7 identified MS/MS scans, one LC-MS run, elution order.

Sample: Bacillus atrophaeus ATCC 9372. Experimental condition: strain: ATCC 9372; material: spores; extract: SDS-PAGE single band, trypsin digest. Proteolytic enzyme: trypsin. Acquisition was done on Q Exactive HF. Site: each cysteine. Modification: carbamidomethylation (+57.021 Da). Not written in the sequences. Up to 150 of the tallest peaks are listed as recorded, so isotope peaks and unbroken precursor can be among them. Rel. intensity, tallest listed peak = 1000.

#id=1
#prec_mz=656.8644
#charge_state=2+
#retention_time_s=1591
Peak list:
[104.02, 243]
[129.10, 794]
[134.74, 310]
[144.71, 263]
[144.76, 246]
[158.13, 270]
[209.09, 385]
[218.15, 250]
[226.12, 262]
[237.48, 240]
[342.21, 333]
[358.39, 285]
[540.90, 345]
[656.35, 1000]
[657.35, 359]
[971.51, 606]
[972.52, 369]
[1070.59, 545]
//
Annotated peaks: 129.10 -> y1-H2O; 218.15 -> y2; 226.12 -> b2-NH3; 342.21 -> b3; 971.51 -> y8; 972.52 -> y8 isotope; 1070.59 -> y9
ID: NKVALYYKDAK
Confidence: highly likely
Not ruled out: n/a
Calculated monoisotopic mass: 1311.7187 Da; Backbone bonds with an ion: 3 of 10; Order not fixed by the main ion series: N1-K2, A4-D9, A10-K11

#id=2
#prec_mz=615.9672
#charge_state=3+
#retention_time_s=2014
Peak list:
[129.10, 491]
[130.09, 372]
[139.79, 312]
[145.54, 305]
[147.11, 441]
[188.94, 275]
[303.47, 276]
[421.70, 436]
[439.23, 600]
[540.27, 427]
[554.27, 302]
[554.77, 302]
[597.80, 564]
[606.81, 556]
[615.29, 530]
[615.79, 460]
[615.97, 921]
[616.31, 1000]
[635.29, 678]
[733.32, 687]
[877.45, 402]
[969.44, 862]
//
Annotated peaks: 129.10 -> y1-H2O; 130.09 -> y1-NH3; 147.11 -> y1; 439.23 -> y7 2+; 615.97 -> p 3+; 635.29 -> b11 2+; 733.32 -> b7; 877.45 -> y7; 969.44 -> b9
ID: AFADRGDHVHYISTEK
Confidence: highly likely
Not ruled out: n/a
Calculated monoisotopic mass: 1844.8806 Da; Backbone bonds with an ion: 4 of 15; Order not fixed by the main ion series: A1-D7, H8-V9, H10-Y11, I12-E15

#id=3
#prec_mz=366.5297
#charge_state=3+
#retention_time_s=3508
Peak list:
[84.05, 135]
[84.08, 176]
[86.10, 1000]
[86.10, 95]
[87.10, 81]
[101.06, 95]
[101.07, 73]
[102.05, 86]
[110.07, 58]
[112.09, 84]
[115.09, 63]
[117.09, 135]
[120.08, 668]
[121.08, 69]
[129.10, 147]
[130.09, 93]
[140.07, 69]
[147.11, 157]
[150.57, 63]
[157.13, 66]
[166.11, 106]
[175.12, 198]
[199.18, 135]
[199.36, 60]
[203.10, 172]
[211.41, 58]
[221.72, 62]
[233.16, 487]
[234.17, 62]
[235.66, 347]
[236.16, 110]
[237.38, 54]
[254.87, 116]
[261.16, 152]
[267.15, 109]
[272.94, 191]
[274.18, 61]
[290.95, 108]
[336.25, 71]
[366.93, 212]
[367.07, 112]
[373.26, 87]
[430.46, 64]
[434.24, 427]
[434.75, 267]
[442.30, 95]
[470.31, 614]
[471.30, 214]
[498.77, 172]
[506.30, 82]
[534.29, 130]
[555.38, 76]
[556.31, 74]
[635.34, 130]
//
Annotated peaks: 84.05 -> immonium E-H2O; 86.10 -> immonium L/I; 87.10 -> immonium L/I isotope; 102.05 -> immonium E; 112.09 -> immonium R-NH3; 120.08 -> immonium F; 121.08 -> immonium F isotope; 166.11 -> y2 2+; 175.12 -> y1; 203.10 -> a2; 434.24 -> y6 2+; 434.75 -> y6 2+ isotope; 498.77 -> y7 2+; 556.31 -> y4-NH3
ID: TEFFLERR
Confidence: highly likely
Not ruled out: n/a
Calculated monoisotopic mass: 1096.5665 Da; Backbone bonds with an ion: 4 of 7; Order not fixed by the main ion series: F3-E6

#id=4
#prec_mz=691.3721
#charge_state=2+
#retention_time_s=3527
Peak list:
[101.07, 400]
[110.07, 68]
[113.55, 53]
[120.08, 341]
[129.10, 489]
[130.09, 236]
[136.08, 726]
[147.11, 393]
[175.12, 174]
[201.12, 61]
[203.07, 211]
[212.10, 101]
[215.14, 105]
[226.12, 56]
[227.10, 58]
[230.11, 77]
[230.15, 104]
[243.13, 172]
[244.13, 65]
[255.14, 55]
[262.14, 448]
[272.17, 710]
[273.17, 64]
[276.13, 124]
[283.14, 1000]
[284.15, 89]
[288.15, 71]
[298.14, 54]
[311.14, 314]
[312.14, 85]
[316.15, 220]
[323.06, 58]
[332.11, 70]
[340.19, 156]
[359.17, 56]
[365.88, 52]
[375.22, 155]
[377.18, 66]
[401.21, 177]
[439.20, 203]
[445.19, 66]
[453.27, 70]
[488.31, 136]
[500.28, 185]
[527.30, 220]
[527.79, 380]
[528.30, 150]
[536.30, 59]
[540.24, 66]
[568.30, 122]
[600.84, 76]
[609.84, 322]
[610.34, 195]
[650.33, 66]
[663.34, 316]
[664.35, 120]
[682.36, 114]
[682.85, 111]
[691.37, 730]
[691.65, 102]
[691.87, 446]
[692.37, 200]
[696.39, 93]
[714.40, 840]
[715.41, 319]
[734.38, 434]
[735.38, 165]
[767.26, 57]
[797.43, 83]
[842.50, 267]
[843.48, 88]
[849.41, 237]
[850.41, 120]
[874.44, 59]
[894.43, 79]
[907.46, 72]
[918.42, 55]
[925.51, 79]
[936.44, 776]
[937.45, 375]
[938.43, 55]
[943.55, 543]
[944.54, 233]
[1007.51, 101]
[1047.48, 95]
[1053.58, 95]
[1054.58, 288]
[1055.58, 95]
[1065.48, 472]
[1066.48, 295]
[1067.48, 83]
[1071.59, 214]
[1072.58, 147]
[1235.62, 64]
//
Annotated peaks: 101.07 -> immonium Q; 120.08 -> immonium F; 129.10 -> y1-H2O; 130.09 -> y1-NH3; 136.08 -> immonium Y; 147.11 -> y1; 212.10 -> int. QT-H2O; 215.14 -> int. EL-CO; 227.10 -> int. PE; 230.11 -> int. QT; 230.15 -> int. TK; 243.13 -> int. EL; 244.13 -> y2-H2O; 262.14 -> y2; 276.13 -> int. FQ; 283.14 -> a2; 284.15 -> a2 isotope; 311.14 -> b2; 312.14 -> b2 isotope; 359.17 -> int. FQT-H2O; 375.22 -> y3; 377.18 -> int. FQT; 439.20 -> b3; 453.27 -> int. PELL; 488.31 -> y4; 527.30 -> y9-H2O 2+; 527.79 -> y9-NH3 2+; 528.30 -> y9-NH3 2+ isotope; 536.30 -> y9 2+; 540.24 -> b4; 568.30 -> int. PELLD; 600.84 -> y10-H2O 2+; 609.84 -> y10 2+; 610.34 -> y10 2+ isotope; 650.33 -> b5-H2O; 682.36 -> p-H2O 2+; 682.85 -> p-NH3 2+; 691.37 -> p 2+; 691.87 -> p 2+ isotope; 696.39 -> y6-H2O; 714.40 -> y6; 715.41 -> y6 isotope; 842.50 -> y7; 894.43 -> b7; 943.55 -> y8; 1007.51 -> b8; 1053.58 -> y9-H2O; 1054.58 -> y9-NH3; 1055.58 -> y9-NH3 isotope; 1071.59 -> y9; 1235.62 -> b10
ID: YFQTKPELLDK
Confidence: almost certain
Not ruled out: n/a
Calculated monoisotopic mass: 1380.7289 Da; Backbone bonds with an ion: 9 of 10; Order not fixed by the main ion series: P6-E7

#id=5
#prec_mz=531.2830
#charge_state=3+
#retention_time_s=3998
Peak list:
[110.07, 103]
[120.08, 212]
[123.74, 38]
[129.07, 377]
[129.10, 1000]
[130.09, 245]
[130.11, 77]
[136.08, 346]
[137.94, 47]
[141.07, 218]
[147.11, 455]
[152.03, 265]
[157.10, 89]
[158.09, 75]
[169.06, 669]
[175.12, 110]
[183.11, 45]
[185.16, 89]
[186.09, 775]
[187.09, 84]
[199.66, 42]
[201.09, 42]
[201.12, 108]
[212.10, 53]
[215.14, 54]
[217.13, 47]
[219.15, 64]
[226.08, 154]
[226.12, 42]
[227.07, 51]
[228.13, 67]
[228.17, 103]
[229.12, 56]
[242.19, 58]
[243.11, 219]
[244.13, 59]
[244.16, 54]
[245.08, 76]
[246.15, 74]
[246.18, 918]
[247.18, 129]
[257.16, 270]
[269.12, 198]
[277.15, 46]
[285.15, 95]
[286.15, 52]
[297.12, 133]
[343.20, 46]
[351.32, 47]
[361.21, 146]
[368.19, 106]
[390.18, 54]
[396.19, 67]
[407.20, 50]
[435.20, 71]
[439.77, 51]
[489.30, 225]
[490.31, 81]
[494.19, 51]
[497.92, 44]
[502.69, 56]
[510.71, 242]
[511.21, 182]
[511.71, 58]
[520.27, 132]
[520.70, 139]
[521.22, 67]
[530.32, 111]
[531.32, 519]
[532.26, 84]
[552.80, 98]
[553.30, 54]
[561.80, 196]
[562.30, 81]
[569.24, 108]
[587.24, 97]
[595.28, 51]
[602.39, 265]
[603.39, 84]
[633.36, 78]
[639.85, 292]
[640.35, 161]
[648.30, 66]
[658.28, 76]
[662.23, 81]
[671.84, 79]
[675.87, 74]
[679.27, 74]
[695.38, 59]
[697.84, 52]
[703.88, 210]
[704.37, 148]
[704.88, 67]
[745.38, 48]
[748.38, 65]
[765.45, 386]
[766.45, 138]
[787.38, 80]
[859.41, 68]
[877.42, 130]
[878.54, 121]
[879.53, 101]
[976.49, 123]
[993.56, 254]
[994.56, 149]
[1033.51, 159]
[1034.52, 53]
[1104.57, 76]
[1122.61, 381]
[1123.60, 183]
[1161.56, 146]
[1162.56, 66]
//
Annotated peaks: 129.07 -> int. GA; 129.10 -> y1-H2O; 130.09 -> y1-NH3; 130.11 -> y1-H2O isotope; 136.08 -> immonium Y; 147.11 -> y1; 157.10 -> int. GV; 158.09 -> a2; 169.06 -> b2-NH3; 186.09 -> b2; 187.09 -> b2 isotope; 201.12 -> int. VE-CO; 226.08 -> b3-NH3; 227.07 -> int. ED-H2O; 228.13 -> int. AGV; 228.17 -> y2-H2O; 229.12 -> int. VE; 242.19 -> int. IK; 243.11 -> b3; 244.13 -> int. KD; 245.08 -> int. ED; 246.18 -> y2; 247.18 -> y2 isotope; 277.15 -> int. LY; 285.15 -> int. GAGV; 297.12 -> b4-NH3; 361.21 -> y3; 439.77 -> y7 2+; 489.30 -> y4; 490.31 -> y4 isotope; 552.80 -> y9-H2O 2+; 553.30 -> y9-H2O 2+ isotope; 561.80 -> y9 2+; 562.30 -> y9 2+ isotope; 602.39 -> y5; 603.39 -> y5 isotope; 639.85 -> y11 2+; 640.35 -> y11 2+ isotope; 703.88 -> y13 2+; 765.45 -> y6; 766.45 -> y6 isotope; 878.54 -> y7; 993.56 -> y8; 994.56 -> y8 isotope; 1122.61 -> y9
ID: GQGAGVEDLYIKDVK
Confidence: almost certain
Not ruled out: n/a
Calculated monoisotopic mass: 1590.8253 Da; Backbone bonds with an ion: 12 of 14; Order not fixed by the main ion series: G1-Q2, G5-V6

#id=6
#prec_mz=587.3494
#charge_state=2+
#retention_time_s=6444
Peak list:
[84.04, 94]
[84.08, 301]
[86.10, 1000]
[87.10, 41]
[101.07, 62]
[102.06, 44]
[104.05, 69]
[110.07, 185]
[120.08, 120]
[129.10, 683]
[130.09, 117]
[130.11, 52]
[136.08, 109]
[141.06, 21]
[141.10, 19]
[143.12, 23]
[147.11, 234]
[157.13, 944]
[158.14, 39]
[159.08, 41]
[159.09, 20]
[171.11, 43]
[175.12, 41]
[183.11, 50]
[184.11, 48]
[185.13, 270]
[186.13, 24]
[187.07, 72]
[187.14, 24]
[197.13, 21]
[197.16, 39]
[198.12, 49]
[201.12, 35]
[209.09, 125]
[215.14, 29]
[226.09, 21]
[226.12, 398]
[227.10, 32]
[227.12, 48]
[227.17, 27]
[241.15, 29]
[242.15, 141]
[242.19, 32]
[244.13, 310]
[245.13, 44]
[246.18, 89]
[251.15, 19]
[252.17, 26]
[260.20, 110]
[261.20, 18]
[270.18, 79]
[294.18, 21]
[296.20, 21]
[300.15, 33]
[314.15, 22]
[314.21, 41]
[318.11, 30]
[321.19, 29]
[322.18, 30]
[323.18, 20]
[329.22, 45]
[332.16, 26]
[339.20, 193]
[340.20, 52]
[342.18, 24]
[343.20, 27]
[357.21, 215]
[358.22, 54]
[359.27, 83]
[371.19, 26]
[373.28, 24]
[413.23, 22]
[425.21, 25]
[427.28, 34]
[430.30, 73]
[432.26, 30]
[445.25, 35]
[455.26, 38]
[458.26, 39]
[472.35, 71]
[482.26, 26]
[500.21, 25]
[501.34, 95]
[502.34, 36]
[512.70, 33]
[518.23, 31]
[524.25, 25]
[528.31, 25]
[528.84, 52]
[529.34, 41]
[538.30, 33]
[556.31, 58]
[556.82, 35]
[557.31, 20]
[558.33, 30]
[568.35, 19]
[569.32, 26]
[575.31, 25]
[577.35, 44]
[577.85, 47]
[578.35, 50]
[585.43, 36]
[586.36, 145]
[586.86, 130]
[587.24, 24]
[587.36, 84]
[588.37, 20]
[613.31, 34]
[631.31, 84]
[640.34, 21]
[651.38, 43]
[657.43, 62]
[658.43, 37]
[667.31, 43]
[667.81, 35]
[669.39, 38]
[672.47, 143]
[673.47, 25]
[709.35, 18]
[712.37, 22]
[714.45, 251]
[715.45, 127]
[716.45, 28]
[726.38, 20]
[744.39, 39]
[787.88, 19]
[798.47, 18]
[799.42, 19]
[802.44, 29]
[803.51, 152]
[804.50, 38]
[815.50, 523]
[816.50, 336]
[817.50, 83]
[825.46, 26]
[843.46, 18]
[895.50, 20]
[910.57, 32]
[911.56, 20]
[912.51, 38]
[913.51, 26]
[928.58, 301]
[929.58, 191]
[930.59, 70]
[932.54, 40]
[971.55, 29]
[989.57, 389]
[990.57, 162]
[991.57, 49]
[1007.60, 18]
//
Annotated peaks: 84.04 -> immonium E-H2O; 84.08 -> immonium K-NH3; 86.10 -> immonium L/I; 87.10 -> immonium L/I isotope; 102.06 -> immonium E; 104.05 -> immonium M; 129.10 -> y1-H2O; 130.09 -> y1-NH3; 130.11 -> y1-H2O isotope; 147.11 -> y1; 157.13 -> a2; 158.14 -> a2 isotope; 185.13 -> b2; 186.13 -> b2 isotope; 242.15 -> b3; 246.18 -> y2; 296.20 -> int. SLL-H2O; 300.15 -> int. LGE; 314.15 -> int. MSL-H2O; 314.21 -> int. SLL; 318.11 -> int. GEM; 332.16 -> int. MSL; 343.20 -> a4; 359.27 -> y3; 371.19 -> b4; 445.25 -> int. MSLL; 458.26 -> y8-NH3 2+; 472.35 -> y4; 578.35 -> p-H2O 2+; 585.43 -> y5; 672.47 -> y6; 673.47 -> y6 isotope; 803.51 -> y7; 932.54 -> y8; 971.55 -> y9-H2O; 989.57 -> y9; 990.57 -> y9 isotope; 991.57 -> y9 2nd isotope
ID: ALGEMSLLIVK
Confidence: almost certain
Not ruled out: n/a
Calculated monoisotopic mass: 1172.6839 Da; Backbone bonds with an ion: 9 of 10; Order not fixed by the main ion series: A1-L2

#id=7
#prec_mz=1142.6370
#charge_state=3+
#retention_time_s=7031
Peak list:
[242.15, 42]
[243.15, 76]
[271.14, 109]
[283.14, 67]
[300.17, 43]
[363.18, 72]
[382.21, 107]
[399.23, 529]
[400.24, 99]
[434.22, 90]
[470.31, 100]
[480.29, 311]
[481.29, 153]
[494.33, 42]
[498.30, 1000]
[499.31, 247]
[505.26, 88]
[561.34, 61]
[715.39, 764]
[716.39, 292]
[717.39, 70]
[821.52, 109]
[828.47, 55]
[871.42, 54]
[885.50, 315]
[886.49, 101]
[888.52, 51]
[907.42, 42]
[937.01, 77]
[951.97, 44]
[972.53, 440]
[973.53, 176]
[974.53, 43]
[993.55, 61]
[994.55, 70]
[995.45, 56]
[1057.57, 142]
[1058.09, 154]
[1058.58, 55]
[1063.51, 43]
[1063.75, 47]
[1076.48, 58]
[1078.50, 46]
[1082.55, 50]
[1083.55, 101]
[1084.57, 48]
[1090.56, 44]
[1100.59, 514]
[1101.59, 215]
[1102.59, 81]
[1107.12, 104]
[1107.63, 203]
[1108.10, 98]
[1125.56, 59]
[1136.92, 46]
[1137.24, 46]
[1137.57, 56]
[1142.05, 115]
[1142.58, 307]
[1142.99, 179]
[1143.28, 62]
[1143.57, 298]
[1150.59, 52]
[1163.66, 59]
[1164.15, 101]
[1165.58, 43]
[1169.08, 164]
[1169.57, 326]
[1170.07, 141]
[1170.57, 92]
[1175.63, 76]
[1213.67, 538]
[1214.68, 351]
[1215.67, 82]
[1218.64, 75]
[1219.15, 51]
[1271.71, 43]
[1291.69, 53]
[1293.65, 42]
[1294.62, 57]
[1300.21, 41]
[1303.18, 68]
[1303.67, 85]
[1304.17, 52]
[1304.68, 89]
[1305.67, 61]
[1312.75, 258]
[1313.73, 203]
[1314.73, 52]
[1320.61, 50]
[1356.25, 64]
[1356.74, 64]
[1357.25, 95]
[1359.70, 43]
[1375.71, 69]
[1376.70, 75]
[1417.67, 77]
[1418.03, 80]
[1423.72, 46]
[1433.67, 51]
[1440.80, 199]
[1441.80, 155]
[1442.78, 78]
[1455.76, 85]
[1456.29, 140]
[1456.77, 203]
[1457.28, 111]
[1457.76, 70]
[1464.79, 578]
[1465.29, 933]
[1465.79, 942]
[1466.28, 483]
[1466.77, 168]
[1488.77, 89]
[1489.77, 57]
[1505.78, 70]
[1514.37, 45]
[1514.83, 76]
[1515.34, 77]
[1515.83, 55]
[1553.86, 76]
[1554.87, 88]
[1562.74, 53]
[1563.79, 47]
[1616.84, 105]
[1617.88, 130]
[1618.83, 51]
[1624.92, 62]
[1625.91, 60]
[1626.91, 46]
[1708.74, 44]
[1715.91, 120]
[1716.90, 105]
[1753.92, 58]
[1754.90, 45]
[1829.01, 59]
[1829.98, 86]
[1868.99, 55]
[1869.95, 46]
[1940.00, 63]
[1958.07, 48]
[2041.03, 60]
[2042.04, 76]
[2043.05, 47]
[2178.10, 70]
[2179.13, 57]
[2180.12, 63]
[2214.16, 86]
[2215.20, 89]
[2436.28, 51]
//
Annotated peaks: 242.15 -> int. LQ; 243.15 -> a3; 271.14 -> b3; 300.17 -> int. GNK; 363.18 -> y3; 382.21 -> b4-NH3; 399.23 -> b4; 400.24 -> b4 isotope; 434.22 -> y4; 470.31 -> a5; 480.29 -> b5-H2O; 494.33 -> int. PLIAV; 498.30 -> b5; 499.31 -> b5 isotope; 505.26 -> y5; 715.39 -> y7; 716.39 -> y7 isotope; 821.52 -> b8; 828.47 -> y8; 885.50 -> y9; 937.01 -> b19 2+; 972.53 -> y10; 973.53 -> y10 isotope; 974.53 -> y10 2nd isotope; 993.55 -> b20 2+; 1057.57 -> b21 2+; 1083.55 -> y11-NH3; 1100.59 -> y11; 1101.59 -> y11 isotope; 1102.59 -> y11 2nd isotope; 1107.12 -> b22 2+; 1163.66 -> b23 2+; 1213.67 -> y12; 1214.68 -> y12 isotope; 1303.18 -> y26 2+; 1303.67 -> y26 2+ isotope; 1304.17 -> y26 2+ 2nd isotope; 1304.68 -> y26 2+ 3rd isotope; 1312.75 -> y13; 1356.25 -> b27 2+; 1440.80 -> y14; 1441.80 -> y14 isotope; 1456.29 -> y29-NH3 2+; 1464.79 -> y29 2+; 1465.29 -> y29 2+ isotope; 1465.79 -> y29 2+ 2nd isotope; 1466.28 -> y29 2+ 3rd isotope; 1553.86 -> y15; 1554.87 -> y15 isotope; 1617.88 -> b33-NH3 2+; 1624.92 -> y16; 1868.99 -> y18; 1940.00 -> y19; 2178.10 -> y21
ID: VGNKVPLIAVGSIHTADEALQVIQSGIPLAAMGR
Confidence: almost certain
Not ruled out: n/a
Calculated monoisotopic mass: 3424.8864 Da; Backbone bonds with an ion: 20 of 33; Order not fixed by the main ion series: V1-N3, P6-I8, A9-I13, H14-T15, D17-E18, P28-L29, M32-R34